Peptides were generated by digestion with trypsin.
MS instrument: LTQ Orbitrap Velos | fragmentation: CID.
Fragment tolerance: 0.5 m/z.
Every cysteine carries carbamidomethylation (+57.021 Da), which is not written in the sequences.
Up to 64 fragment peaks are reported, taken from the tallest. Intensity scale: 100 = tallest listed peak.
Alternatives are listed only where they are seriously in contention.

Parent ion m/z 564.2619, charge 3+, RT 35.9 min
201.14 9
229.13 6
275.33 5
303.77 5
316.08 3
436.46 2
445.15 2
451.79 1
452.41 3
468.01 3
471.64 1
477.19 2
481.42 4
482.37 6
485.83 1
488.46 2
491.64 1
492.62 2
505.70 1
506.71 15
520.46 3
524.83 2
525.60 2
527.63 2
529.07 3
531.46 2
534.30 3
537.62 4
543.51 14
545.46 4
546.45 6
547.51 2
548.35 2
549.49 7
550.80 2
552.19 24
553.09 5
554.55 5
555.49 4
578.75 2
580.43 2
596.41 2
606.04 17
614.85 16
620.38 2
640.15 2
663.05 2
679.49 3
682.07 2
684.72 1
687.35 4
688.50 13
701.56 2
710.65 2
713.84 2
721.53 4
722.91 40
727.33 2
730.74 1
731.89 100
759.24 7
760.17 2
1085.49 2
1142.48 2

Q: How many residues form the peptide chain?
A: It contains 15 residues.

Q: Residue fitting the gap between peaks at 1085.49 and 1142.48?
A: It works out to 56.99, which fits glycine (G) (residue mass 57.02).

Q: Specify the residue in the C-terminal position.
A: R, arginine.

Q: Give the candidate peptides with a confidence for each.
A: DISFTDKYDGPGGYR - confident

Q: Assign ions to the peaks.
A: 201.14 -> a2; 229.13 -> b2; 275.33 -> y5²⁺; 303.77 -> y6²⁺; 316.08 -> b3; 445.15 -> b4-H2O; 452.41 -> y4; 506.71 -> y9²⁺; 543.51 -> b9²⁺; 606.04 -> y11-H2O²⁺ or y6; 614.85 -> y11²⁺; 688.50 -> y12²⁺; 721.53 -> y7; 722.91 -> y13-H2O²⁺; 731.89 -> y13²⁺; 1085.49 -> b9; 1142.48 -> b10

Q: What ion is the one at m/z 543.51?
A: The peak at m/z 543.51 is b9²⁺: the first 9 residues (DISFTDKYD), charge 2+.